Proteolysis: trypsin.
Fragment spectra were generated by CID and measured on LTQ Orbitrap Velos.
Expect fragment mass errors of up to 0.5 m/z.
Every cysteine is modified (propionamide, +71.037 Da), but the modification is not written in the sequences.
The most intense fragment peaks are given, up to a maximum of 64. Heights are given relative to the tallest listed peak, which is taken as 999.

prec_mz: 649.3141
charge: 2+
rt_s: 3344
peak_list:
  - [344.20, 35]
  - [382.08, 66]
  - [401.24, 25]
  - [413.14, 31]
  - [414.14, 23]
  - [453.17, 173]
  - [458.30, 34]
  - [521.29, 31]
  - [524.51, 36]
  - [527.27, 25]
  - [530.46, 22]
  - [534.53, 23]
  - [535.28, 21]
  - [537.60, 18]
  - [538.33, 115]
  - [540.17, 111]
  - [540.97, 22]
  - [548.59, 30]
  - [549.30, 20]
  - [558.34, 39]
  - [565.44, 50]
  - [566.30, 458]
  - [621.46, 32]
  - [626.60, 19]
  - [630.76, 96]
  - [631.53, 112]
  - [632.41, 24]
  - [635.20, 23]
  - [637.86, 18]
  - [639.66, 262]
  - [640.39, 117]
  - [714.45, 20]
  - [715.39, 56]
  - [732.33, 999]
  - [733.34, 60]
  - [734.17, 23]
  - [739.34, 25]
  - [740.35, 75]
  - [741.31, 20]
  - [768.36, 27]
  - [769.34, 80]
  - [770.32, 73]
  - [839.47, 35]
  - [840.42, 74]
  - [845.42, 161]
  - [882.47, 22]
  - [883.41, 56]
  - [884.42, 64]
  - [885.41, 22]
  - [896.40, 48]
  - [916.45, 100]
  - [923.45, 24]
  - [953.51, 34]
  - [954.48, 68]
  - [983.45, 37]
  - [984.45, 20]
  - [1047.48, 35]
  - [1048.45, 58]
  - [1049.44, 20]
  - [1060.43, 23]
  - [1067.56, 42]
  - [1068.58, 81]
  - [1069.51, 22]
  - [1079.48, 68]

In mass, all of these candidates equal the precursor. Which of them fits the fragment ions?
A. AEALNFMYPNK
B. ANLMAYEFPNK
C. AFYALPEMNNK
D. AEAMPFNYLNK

Select C (AFYALPEMNNK).

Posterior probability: 99%
Assignments:
ion	m/z
b3	382.08
b4	453.17
a5	538.33
y9²⁺	540.17
b5	566.30
y5	635.20
parent-H2O²⁺	640.39
y6-NH3	715.39
y6	732.33
y6 13C	733.34
y7	845.42
y8	916.45
b8	923.45
y9	1079.48